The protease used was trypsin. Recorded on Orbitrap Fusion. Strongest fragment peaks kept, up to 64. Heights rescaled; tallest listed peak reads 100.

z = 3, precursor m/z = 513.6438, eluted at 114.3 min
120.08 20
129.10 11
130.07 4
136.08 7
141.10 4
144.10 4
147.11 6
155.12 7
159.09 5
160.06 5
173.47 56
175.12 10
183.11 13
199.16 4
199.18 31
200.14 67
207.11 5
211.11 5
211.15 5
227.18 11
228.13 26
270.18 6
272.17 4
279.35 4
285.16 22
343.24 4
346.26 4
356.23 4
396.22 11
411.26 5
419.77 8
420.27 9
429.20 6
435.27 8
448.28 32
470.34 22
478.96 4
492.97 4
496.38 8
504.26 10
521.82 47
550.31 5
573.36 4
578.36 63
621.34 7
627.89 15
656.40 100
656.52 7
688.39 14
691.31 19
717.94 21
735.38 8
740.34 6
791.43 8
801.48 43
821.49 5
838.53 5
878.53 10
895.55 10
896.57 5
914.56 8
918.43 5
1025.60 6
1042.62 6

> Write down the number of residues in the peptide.
A total of 14 residues.

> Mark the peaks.
m/z 175.12: y1 +R
m/z 272.17: y2 +P
m/z 838.53: y7
m/z 419.77: y7^2
m/z 895.55: y8 +G
m/z 448.28: y8^2
m/z 1042.62: y9 +F
m/z 521.82: y9^2
m/z 578.36: y10^2 +I
m/z 627.89: y11^2 +V
m/z 656.40: y12^2 +G
m/z 228.13: b2 +NL
m/z 285.16: b3 +G
m/z 411.26: y7-NH3^2
m/z 878.53: y8-NH3
m/z 1025.60: y9-NH3
m/z 211.11: b2-NH3
m/z 200.14: a2
m/z 199.18: int(LI-CO)
m/z 227.18: int(LI)
m/z 270.18: int(LGV)
m/z 120.08: Imm-F

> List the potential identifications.
NLGVIFGPSLIRPR
Estimated probability: 0.99
Not ruled out: none

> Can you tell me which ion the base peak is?
Ion y12^2 is the peak at m/z 656.40: the last 12 residues (GVIFGPSLIRPR), charge 2+.

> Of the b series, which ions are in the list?
b2 and b3.

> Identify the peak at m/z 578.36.
The ion at m/z 578.36 is y10^2, corresponding to the last 10 residues (IFGPSLIRPR), charge 2+.